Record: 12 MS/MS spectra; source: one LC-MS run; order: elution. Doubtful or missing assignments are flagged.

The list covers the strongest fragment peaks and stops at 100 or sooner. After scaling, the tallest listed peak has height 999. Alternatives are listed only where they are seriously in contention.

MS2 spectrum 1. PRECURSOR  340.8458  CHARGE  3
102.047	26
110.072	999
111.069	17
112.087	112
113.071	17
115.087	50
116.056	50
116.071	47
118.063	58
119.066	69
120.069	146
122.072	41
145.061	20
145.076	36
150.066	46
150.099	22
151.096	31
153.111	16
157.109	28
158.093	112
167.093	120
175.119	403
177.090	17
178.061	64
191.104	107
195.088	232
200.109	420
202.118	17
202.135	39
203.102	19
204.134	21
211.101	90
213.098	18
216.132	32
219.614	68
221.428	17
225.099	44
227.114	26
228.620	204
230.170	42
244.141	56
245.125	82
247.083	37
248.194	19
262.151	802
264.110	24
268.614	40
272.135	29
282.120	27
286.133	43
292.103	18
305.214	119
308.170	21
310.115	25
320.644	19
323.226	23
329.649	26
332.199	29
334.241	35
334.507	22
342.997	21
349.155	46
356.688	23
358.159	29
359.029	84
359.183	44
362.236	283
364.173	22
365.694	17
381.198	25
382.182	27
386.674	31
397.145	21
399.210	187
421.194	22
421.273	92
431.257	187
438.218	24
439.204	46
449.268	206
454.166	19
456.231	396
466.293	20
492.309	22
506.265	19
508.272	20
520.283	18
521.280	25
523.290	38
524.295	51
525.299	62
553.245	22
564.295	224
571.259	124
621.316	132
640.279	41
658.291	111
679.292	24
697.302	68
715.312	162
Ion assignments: y1 at 175.119 | y2 at 262.151 | y3 at 399.210 | y3^2 at 200.109 | y4 at 456.231 | y4^2 at 228.620 | y5 at 571.259 | y5^2 at 286.133 | y6 at 658.291 | y6^2 at 329.649 | b1 at 362.236 | b2 at 449.268 | b3 at 564.295 | b4 at 621.316 | y1-18 at 157.109 | y1-17 at 158.093 | y2-18 at 244.141 | y2-17 at 245.125 | y3-18 at 381.198 | y3-17 at 382.182 | y3-18^2 at 191.104 | y4-18 at 438.218 | y4-17 at 439.204 | y4-18^2 at 219.614 | y5-18 at 553.245 | y6-18 at 640.279 | y6-18^2 at 320.644 | b2-18 at 431.257 | a1 at 334.241 | a2 at 421.273 | prec-18^3 at 334.507 | int GH-28 at 167.093 | int GH at 195.088 | int HS at 225.099 | int GHS-18 at 264.110 | int GHS at 282.120 | int DGH at 310.115 | int SDGH at 397.145 | H immonium at 110.072 | R-17 immonium at 112.087 | tag ion at 305.214
Plausible peptides:
* (tmtpro)-GSDGHSR with an M+1 precursor	firm, 99%
Modified residues: a TMTpro tag on the N-terminus
Matched intensity: 74%
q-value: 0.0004
Order not shown by the fragments: none

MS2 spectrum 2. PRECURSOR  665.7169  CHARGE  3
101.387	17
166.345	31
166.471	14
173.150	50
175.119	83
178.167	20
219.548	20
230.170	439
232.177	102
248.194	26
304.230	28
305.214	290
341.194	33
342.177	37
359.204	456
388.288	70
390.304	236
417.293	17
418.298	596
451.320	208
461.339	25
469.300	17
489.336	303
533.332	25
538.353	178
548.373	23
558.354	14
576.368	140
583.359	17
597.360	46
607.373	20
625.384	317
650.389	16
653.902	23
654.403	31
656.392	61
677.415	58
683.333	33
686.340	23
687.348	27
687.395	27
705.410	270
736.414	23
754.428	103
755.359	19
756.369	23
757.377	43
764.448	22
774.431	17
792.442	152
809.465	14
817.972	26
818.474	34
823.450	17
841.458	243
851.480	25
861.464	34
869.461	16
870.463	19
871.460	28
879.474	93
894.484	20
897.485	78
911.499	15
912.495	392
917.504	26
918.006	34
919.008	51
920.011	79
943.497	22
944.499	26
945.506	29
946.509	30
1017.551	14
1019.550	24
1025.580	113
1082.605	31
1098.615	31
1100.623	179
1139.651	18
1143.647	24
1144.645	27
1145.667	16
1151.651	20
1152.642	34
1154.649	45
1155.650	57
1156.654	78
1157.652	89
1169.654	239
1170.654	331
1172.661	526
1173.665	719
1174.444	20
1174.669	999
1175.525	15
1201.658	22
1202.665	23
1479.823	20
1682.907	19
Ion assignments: y1 at 175.119 | y3 at 359.204 | y6 at 687.348 | b3^2 at 469.300 | b4^2 at 533.332 | b5^2 at 597.360 | b6^2 at 653.902 | b9^2 at 817.972 | y3-18 at 341.194 | y3-17 at 342.177 | b9-17^2 at 809.465 | tag ion at 305.214 | b6^2 13C at 654.403 | b9^2 13C at 818.474
Plausible peptides:
* (tmtpro)-K(tmtpro)AEQQLVNDPSR with an M+2 precursor	tentative, 55%

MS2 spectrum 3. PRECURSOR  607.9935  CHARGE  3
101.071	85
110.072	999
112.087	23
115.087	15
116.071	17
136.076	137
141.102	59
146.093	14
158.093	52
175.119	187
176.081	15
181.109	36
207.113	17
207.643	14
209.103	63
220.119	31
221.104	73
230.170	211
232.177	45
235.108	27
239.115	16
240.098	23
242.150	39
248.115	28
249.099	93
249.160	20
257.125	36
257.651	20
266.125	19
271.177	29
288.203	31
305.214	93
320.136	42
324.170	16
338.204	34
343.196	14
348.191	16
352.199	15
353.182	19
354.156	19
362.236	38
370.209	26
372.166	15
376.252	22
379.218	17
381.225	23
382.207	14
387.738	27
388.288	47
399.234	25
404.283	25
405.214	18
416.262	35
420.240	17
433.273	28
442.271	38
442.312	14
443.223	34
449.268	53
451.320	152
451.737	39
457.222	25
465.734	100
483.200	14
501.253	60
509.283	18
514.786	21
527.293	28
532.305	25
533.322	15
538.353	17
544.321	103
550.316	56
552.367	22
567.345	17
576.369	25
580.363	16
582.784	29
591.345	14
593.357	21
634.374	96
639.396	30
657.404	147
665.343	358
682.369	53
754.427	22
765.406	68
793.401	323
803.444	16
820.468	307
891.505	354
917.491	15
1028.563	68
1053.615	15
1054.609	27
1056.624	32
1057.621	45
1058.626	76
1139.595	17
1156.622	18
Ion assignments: y1 at 175.119 | y2 at 288.203 | y3 at 416.262 | y4 at 544.321 | y5 at 657.404 | y6 at 820.468 | y7 at 891.505 | y8 at 1028.563 | y8^2 at 514.786 | y9 at 1156.622 | b1 at 362.236 | b2 at 449.268 | b3 at 550.316 | b4 at 665.343 | b5 at 793.401 | b6^2 at 465.734 | b7^2 at 501.253 | b8^2 at 582.784 | y1-17 at 158.093 | y2-17 at 271.177 | y3-17 at 399.234 | y4-17 at 527.293 | y6-17 at 803.444 | y9-17 at 1139.595 | b3-18 at 532.305 | b6-17^2 at 457.222 | a5 at 765.406 | int HA-28 at 181.109 | int AY-28 at 207.113 | int HA at 209.103 | int AY at 235.108 | int IQ at 242.150 | int QQ at 257.125 | int QH at 266.125 | int AYI at 348.191 | int IQQ at 370.209 | int HAY at 372.166 | int YIQ at 405.214 | Q immonium at 101.071 | H immonium at 110.072 | R-17 immonium at 112.087 | Y immonium at 136.076 | tag ion at 305.214
Plausible peptides:
* (tmtpro)-GSTDQHAYIQQLR with an M+1 precursor	firm, 99%
Modified residues: a TMTpro tag on the N-terminus
Matched intensity: 68%
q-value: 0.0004
Order not shown by the fragments: none

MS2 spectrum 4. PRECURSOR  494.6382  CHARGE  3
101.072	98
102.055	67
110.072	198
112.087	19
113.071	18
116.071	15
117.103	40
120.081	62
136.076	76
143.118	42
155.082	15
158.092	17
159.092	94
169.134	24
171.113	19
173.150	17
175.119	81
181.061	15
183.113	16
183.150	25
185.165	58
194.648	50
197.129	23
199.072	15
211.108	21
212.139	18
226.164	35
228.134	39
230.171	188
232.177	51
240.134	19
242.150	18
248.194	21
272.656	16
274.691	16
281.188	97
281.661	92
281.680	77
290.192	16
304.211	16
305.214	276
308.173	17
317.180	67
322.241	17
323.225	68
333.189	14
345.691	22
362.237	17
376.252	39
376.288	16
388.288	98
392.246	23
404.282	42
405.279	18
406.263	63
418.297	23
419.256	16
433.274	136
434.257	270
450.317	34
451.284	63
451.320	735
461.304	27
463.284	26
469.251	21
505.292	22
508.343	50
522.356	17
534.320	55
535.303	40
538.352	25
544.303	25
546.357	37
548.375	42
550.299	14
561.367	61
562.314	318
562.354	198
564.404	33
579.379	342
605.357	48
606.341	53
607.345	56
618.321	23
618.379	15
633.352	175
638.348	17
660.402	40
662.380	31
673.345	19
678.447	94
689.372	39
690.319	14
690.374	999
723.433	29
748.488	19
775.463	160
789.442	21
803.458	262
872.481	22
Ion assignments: y1 at 451.320 | y1^2 at 226.164 | y2 at 579.379 | y2^2 at 290.192 | y3 at 678.447 | b1 at 434.257 | b2 at 562.314 | b3 at 633.352 | b4 at 690.374 | b5 at 803.458 | y2-18 at 561.367 | y2-17 at 562.354 | y2-17^2 at 281.680 | b2-18 at 544.303 | b4-17 at 673.345 | a1 at 406.263 | a2 at 534.320 | a3 at 605.357 | a4 at 662.380 | a5 at 775.463 | int GL-28 at 143.118 | int GL at 171.113 | int VQ at 228.134 | int AGL at 242.150 | Q immonium at 101.072 | E immonium at 102.055 | tag ion at 305.214
Plausible peptides:
* (tmtpro)-EQAGLVQK(tmtpro) with an M+1 precursor	firm, 99%
Modified residues: a TMTpro tag on the N-terminus and a TMTpro tag on K8
Matched intensity: 61%
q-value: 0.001
Order not shown by the fragments: none

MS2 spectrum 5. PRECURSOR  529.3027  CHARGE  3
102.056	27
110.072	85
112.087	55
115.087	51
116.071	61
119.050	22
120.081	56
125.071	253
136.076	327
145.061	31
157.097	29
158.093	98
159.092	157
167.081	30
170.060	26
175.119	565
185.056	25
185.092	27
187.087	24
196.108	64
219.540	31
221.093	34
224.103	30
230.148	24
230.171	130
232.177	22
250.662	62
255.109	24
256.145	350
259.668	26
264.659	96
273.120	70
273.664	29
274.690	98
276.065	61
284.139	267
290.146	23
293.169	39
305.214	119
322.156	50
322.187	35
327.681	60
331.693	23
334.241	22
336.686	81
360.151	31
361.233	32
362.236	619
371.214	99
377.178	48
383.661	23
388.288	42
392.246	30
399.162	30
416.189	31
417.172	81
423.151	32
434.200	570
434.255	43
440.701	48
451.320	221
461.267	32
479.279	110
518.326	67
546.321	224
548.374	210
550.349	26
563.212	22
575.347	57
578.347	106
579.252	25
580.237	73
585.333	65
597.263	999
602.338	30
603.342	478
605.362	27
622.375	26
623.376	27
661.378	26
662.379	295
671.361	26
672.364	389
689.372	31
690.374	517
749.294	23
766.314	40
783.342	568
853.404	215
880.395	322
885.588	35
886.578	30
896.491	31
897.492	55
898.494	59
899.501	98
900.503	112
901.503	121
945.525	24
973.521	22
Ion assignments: y1 at 451.320 | y2 at 548.374 | y2^2 at 274.690 | b1 at 392.246 | b2 at 479.279 | b3 at 578.347 | b5 at 853.404 | b2-18 at 461.267 | a3 at 550.349 | tag ion at 305.214
Plausible peptides:
* (tmtpro)-SSVC(cam)DIAPK(tmtpro) with an M+1 precursor	tentative, 60%

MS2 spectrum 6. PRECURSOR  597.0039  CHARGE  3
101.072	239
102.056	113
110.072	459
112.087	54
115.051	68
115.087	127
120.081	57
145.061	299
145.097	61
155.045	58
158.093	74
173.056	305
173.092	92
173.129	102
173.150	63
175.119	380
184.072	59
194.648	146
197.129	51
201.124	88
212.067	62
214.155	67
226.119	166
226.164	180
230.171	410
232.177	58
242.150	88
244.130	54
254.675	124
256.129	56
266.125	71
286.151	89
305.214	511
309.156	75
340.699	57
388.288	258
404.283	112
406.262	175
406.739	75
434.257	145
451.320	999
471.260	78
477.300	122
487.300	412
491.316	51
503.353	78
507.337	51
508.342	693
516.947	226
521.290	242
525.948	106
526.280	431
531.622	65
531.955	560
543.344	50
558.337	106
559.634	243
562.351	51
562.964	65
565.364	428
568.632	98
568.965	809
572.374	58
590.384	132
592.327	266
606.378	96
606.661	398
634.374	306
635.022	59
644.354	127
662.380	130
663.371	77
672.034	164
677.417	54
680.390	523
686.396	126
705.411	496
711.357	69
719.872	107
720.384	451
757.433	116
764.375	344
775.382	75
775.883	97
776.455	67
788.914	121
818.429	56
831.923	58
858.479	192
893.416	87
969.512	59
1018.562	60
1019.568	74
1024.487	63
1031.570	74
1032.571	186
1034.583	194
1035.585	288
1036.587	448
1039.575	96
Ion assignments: y1 at 175.119 | y4 at 487.300 | y5 at 558.337 | y6 at 686.396 | y7 at 757.433 | y8 at 858.479 | b1 at 434.257 | b2 at 521.290 | b3 at 634.374 | b4 at 705.411 | b7 at 1031.570 | y1-17 at 158.093 | y2-17 at 286.151 | y9-17 at 969.512 | a1 at 406.262 | a3 at 606.378 | a4 at 677.417 | Q immonium at 101.072 | E immonium at 102.056 | R-17 immonium at 112.087 | tag ion at 305.214 | b7 13C at 1032.571
Plausible peptides:
* (tmtpro)-ESLAPQTAQAALQR with an M+1 precursor	firm, 99%
Modified residues: a TMTpro tag on the N-terminus
Matched intensity: 23%
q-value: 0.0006
Order not shown by the fragments: P5-Q6, A11-Q13

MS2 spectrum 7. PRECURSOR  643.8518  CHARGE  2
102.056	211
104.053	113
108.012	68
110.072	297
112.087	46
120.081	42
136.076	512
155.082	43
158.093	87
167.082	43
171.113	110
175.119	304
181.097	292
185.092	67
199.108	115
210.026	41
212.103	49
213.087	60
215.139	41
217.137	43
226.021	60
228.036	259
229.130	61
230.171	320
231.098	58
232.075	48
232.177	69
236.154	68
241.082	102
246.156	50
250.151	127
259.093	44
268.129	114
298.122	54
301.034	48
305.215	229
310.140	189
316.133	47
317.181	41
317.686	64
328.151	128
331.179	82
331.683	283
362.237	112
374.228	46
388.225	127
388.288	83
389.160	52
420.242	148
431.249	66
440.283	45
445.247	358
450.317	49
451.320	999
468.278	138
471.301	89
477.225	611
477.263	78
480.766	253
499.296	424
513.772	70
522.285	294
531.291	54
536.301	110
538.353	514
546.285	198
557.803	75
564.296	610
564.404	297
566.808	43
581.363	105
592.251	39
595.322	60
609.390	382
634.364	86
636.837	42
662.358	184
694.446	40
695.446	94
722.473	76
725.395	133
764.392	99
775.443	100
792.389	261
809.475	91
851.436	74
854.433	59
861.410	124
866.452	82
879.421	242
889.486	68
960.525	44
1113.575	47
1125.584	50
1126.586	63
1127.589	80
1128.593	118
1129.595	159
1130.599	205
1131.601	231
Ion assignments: y1 at 175.119 | y2 at 246.156 | y4 at 477.225 | y5 at 592.251 | b1 at 468.278 | b2 at 581.363 | b3 at 694.446 | b4 at 809.475 | y1-17 at 158.093 | y2-17 at 229.130 | y3-17 at 389.160 | a1 at 440.283 | R-17 immonium at 112.087 | Y immonium at 136.076 | tag ion at 305.215 | b3 13C at 695.446
Plausible peptides:
* (tmtpro)-YLIDAC(cam)AR with an M+1 precursor	fair, 75%

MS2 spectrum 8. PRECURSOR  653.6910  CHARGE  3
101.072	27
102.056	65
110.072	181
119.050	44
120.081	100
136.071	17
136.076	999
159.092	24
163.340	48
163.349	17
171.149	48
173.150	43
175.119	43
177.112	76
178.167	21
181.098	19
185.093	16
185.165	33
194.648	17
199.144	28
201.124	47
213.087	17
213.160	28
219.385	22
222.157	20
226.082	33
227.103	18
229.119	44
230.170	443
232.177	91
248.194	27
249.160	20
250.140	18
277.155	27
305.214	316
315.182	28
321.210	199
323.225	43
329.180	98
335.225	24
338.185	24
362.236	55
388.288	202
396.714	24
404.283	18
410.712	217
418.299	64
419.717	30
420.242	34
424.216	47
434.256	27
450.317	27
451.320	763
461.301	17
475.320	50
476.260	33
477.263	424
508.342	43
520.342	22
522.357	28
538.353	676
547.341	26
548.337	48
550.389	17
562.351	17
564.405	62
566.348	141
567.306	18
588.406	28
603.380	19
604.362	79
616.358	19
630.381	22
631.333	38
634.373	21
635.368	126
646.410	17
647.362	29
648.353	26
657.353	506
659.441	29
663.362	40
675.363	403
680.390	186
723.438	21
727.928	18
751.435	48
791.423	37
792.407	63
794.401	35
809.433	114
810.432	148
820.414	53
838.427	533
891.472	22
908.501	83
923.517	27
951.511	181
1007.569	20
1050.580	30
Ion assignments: y1 at 451.320 | y2 at 566.348 | y3 at 680.390 | y4 at 809.433 | y5 at 908.501 | y6 at 1007.569 | b1 at 362.236 | b2 at 477.263 | b4 at 675.363 | b5 at 838.427 | b6 at 951.511 | b7 at 1050.580 | y2-18 at 548.337 | y3-17 at 663.362 | y4-18 at 791.423 | y4-17 at 792.407 | y5-17 at 891.472 | b4-18 at 657.353 | b5-18 at 820.414 | a5 at 810.432 | a6 at 923.517 | prec-18^3 at 647.362 | int VV-28 at 171.149 | int DP-28 at 185.093 | int LV-28 at 185.165 | int VV at 199.144 | int VE-28 at 201.124 | int DP at 213.087 | int LV at 213.160 | int VE at 229.119 | int YL-28 at 249.160 | int YL at 277.155 | E immonium at 102.056 | Y immonium at 136.076 | tag ion at 305.214
Plausible peptides:
* (tmtpro)-GDPTYLVVENDK(tmtpro) with an M+1 precursor	good, 90%
Modified residues: a TMTpro tag on the N-terminus and a TMTpro tag on K12
Matched intensity: 58%
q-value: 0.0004
Order not shown by the fragments: P3-T4

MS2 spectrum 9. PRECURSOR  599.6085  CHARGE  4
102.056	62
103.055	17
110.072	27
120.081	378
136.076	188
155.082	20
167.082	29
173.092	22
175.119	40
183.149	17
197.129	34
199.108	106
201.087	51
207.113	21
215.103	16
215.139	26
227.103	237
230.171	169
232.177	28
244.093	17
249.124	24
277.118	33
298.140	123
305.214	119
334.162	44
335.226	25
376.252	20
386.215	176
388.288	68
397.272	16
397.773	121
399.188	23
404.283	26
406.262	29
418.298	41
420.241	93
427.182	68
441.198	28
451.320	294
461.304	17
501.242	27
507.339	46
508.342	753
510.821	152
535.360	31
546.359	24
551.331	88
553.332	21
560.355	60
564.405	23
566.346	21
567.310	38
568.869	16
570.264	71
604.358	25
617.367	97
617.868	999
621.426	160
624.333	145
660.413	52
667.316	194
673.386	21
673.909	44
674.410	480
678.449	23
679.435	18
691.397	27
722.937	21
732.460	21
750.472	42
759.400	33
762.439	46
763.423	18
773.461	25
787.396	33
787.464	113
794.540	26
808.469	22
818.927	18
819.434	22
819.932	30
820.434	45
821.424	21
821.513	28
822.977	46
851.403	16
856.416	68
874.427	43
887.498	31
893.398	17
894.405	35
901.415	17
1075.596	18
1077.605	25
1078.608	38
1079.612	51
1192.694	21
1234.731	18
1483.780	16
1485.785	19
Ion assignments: y1 at 451.320 | y2 at 508.342 | y3 at 621.426 | y4 at 750.472 | y5 at 821.513 | b2 at 794.540 | b2^2 at 397.773 | b4^2 at 510.821 | b5^2 at 560.355 | b6 at 1234.731 | b6^2 at 617.868 | b7^2 at 674.410 | b8^2 at 722.937 | b9^2 at 787.464 | b10^2 at 822.977 | b11^2 at 887.498 | y4-18 at 732.460 | int EA-28 at 173.092 | int PE-28 at 199.108 | int EA at 201.087 | int VD at 215.103 | int PE at 227.103 | int PEA at 298.140 | int PEAE at 427.182 | int PEVD at 441.198 | E immonium at 102.056 | tag ion at 305.214
Plausible peptides:
* (tmtpro)-GK(tmtpro)PEVDLPEAEIGK(tmtpro) with an M+1 precursor	firm, 99%
Modified residues: a TMTpro tag on the N-terminus, a TMTpro tag on K2 and a TMTpro tag on K14
Matched intensity: 55%
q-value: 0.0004
Order not shown by the fragments: G1-K2, P3-E4

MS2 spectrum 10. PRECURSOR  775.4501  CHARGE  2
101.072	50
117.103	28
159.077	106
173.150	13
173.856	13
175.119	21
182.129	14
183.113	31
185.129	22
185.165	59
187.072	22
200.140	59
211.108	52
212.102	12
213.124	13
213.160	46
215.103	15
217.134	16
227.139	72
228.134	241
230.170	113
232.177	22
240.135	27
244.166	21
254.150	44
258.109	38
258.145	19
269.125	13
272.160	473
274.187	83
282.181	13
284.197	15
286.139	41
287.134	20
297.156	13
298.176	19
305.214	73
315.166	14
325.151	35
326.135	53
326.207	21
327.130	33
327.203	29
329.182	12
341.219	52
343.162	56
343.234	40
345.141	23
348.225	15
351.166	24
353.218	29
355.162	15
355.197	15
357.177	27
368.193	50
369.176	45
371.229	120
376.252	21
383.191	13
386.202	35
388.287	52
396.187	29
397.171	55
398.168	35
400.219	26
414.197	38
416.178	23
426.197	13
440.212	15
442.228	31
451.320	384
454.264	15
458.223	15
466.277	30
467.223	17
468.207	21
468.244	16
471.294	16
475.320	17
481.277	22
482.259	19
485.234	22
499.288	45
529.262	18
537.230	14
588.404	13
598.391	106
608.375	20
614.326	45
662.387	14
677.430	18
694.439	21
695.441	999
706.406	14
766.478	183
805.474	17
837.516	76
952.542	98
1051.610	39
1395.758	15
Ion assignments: y1 at 451.320 | y2 at 598.391 | y3 at 695.441 | y4 at 766.478 | y5 at 837.516 | y6 at 952.542 | y7 at 1051.610 | b2 at 159.077 | b3 at 272.160 | b4 at 371.229 | b5 at 499.288 | y3-18 at 677.430 | b3-18 at 254.150 | b4-18 at 353.218 | b5-18 at 481.277 | b5-17 at 482.259 | a3 at 244.166 | a4 at 343.234 | a5 at 471.294 | int AI at 185.129 | int IV-28 at 185.165 | int DA at 187.072 | int VQ-28 at 200.140 | int IV at 213.160 | int VD at 215.103 | int VQ at 228.134 | int AAP at 240.135 | int DAA at 258.109 | int AIV at 284.197 | int VDA at 286.139 | int VQV at 327.203 | int IVQ at 341.219 | int QVD at 343.162 | int DAAP at 355.162 | int VDAA at 357.177 | int QVDA at 414.197 | int VQVD at 442.228 | Q immonium at 101.072 | tag ion at 305.214
Plausible peptides:
* SAIVQVDAAPFK(tmtpro)	firm, 99%
Modified residues: a TMTpro tag on K12
Matched intensity: 70%
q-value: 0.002
Order not shown by the fragments: S1-A2

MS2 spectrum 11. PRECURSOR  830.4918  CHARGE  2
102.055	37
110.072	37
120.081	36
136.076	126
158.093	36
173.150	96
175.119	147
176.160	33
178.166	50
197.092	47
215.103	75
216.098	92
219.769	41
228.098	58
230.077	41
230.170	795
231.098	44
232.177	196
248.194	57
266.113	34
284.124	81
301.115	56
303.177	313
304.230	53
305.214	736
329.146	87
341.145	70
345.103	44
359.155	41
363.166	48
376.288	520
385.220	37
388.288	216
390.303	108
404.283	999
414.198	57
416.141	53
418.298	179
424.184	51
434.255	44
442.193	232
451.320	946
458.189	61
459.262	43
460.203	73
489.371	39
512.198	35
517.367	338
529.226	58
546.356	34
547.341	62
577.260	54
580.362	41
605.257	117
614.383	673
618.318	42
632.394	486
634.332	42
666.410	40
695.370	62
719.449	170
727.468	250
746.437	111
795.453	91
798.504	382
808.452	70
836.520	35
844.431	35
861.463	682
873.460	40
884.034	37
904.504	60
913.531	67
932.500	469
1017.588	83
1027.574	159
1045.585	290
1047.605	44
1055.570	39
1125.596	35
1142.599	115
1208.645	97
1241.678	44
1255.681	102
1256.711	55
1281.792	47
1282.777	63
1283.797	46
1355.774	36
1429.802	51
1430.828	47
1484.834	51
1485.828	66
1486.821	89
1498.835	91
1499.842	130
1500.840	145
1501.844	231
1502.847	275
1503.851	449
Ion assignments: y1 at 451.320 | y2 at 614.383 | y3 at 727.468 | y4 at 798.504 | y5 at 913.531 | y6 at 1027.574 | y7 at 1142.599 | y8 at 1255.681 | b1 at 404.283 | b2 at 517.367 | b3 at 632.394 | b4 at 746.437 | b5 at 861.463 | b6 at 932.500 | b7 at 1045.585 | b8 at 1208.645 | b5-17 at 844.431 | a1 at 376.288 | a2 at 489.371 | a6 at 904.504 | a7 at 1017.588 | int DN at 230.077 | int NDA at 301.115 | int DND at 345.103 | int NDAL at 414.198 | int DNDA at 416.141 | int LDND at 458.189 | Y immonium at 136.076 | tag ion at 305.214
Plausible peptides:
* (tmtpro)-VLDNDALYK(tmtpro) with an M+1 precursor	firm, 99%
Modified residues: a TMTpro tag on the N-terminus and a TMTpro tag on K9
Matched intensity: 55%
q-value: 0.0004
Order not shown by the fragments: none

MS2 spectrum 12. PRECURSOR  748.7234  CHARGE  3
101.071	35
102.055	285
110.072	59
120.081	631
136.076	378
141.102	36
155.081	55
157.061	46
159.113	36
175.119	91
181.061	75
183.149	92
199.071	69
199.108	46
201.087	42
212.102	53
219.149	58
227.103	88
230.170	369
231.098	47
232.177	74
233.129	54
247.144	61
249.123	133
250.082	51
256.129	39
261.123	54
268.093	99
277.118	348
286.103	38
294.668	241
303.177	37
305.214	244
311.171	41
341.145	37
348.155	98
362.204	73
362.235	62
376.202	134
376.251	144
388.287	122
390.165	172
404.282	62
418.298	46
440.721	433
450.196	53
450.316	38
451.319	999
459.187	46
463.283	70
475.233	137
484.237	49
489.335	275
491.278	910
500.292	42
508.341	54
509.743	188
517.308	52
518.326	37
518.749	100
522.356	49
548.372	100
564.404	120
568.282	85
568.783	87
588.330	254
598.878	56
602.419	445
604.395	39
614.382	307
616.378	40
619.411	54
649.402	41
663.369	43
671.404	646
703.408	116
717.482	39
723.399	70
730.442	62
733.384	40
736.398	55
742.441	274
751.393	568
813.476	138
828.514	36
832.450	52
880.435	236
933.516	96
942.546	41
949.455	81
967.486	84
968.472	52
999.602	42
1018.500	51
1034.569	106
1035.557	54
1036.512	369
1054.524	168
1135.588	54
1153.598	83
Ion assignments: y1 at 451.319 | y2 at 614.382 | y3 at 671.404 | y4 at 742.441 | y5 at 813.476 | b1 at 362.235 | b2 at 491.278 | b3 at 588.330 | b4 at 751.393 | b5 at 880.435 | b4-18 at 733.384 | b6-18 at 949.455 | a2 at 463.283 | a4 at 723.399 | int EP-28 at 199.108 | int EA at 201.087 | int VF-28 at 219.149 | int EP at 227.103 | int PY-28 at 233.129 | int VF at 247.144 | int FE-28 at 249.123 | int PY at 261.123 | int FE at 277.118 | int FEA at 348.155 | int EPY at 390.165 | E immonium at 102.055 | F immonium at 120.081 | Y immonium at 136.076 | tag ion at 305.214
Plausible peptides:
* (tmtpro)-GEPYESSVFEAAGYK(tmtpro) with an M+2 precursor	firm, 99%
Modified residues: a TMTpro tag on the N-terminus and a TMTpro tag on K15
Matched intensity: 53%
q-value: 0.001
Order not shown by the fragments: S6-E10

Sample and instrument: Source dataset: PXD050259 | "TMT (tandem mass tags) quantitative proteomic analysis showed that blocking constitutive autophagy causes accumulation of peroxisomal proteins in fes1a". Sample organism: Arabidopsis thaliana. Recorded for this sample: material: seedlings; medium: MS solid medium. The protease used was trypsin. The spectra come from Q Exactive HF, and fragmentation was by HCD.